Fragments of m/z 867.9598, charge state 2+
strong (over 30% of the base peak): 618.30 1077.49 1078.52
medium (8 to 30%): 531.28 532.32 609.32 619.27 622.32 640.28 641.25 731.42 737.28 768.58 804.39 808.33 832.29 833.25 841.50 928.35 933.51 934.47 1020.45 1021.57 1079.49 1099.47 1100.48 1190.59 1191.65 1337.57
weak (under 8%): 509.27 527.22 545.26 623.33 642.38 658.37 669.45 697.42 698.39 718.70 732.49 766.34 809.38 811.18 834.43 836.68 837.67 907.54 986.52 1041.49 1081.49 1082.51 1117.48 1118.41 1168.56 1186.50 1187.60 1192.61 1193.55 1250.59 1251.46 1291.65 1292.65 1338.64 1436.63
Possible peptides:
1. VENTTIGSTTISPSSLK [very high, 99%]
Mods: none
Calculated mass: 1733.9047 Da
Precursor error: +0.2 ppm
Intensity explained: 65%
Backbone bonds with an ion: 9 of 16
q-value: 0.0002
Source protein: C-CAP/cofactor C-like domain-containing protein (TCDM_02345, V5BRP2)
Protein's organism: Trypanosoma cruzi
Observed mass: 1733.905 Da
Residues the ladder does not order: V1-T4, P13-K17
Marked peaks: 531.28 is y5, 618.30 is y6, 731.42 is y7, 832.29 is y8, 933.51 is y9, 1020.45 is y10, 1077.49 is y11, 1190.59 is y12, 1291.65 is y13, 545.26 is b5, 658.37 is b6, 1117.48 is b11, 527.22 is b5-H2O, 640.28 is b6-H2O, 641.25 is b6-NH3, 986.52 is b10-H2O, 1099.47 is b11-H2O, 1186.50 is b12-H2O, 532.32 is y5 isotope, 619.27 is y6 isotope, 642.38 is b6-NH3 isotope, 732.49 is y7 isotope, 934.47 is y9 isotope, 1021.57 is y10 isotope, 1078.52 is y11 isotope, 1118.41 is b11 isotope, 1191.65 is y12 isotope, 1292.65 is y13 isotope

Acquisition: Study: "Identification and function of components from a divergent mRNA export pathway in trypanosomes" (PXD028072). Sample species: Trypanosoma cruzi Dm28c. Sample details: strain: Dm28c; genotype: wild type. The protein sample was treated with trypsin for digestion. Tandem mass spectra were obtained on LTQ Orbitrap XL ETD. Expect fragment mass errors of up to 0.5 m/z.